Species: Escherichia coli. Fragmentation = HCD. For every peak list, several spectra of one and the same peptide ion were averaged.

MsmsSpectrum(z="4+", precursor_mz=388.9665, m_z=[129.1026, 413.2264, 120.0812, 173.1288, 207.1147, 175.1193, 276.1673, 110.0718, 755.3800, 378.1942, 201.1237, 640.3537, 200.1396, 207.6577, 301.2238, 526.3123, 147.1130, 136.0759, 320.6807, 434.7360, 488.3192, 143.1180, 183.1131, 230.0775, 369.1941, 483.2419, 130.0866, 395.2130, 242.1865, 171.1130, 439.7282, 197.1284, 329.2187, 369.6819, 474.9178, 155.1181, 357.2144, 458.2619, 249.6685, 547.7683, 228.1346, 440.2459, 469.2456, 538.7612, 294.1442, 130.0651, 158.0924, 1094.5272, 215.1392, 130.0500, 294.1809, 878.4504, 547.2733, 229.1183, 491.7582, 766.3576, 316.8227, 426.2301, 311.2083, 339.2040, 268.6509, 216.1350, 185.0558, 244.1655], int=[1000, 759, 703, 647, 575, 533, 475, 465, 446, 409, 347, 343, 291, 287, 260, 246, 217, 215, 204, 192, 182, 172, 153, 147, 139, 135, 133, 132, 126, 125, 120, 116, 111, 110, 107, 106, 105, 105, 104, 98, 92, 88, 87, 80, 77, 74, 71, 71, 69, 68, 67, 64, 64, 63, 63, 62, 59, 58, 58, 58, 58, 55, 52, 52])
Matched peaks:
| m/z | ion |
|---|---|
| 175.1193 | y1+ |
| 276.1673 | y2+ |
| 413.2264 | y3+ |
| 207.1147 | y3++ |
| 526.3123 | y4+ |
| 640.3537 | y5+ |
| 320.6807 | y5++ |
| 755.3800 | y6+ |
| 378.1942 | y6++ |
| 434.7360 | y7++ |
| 491.7582 | y8++ |
| 242.1865 | b2+ |
| 329.2187 | b3+ |
| 158.0924 | y1-NH3+ |
| 395.2130 | y3-H2O+ |
| 369.6819 | y6-NH3++ |
| 483.2419 | y8-NH3++ |
| 1094.5272 | y9-NH3+ |
| 547.2733 | y9-H2O++ |
| 547.7683 | y9-NH3++ |
| 311.2083 | b3-H2O+ |
| 301.2238 | a3+ |
| 173.1288 | int SI-CO |
| 183.1131 | int SI-H2O |
| 200.1396 | int NL-CO |
| 201.1237 | int SI |
| 216.1350 | int KS |
| 228.1346 | int NL |
| 229.1183 | int LD |
| 230.0775 | int DN |
| 458.2619 | int KSIE |
| 110.0718 | immonium H |
Putative peptide: IKSIENLDNLHTR (confidence 99%)
Calculated mass: 1551.8369 Da
Cleavages seen: 10 of 12
Protein's organism: Escherichia coli
Stretches of unproven order: I1-K2, I4-E5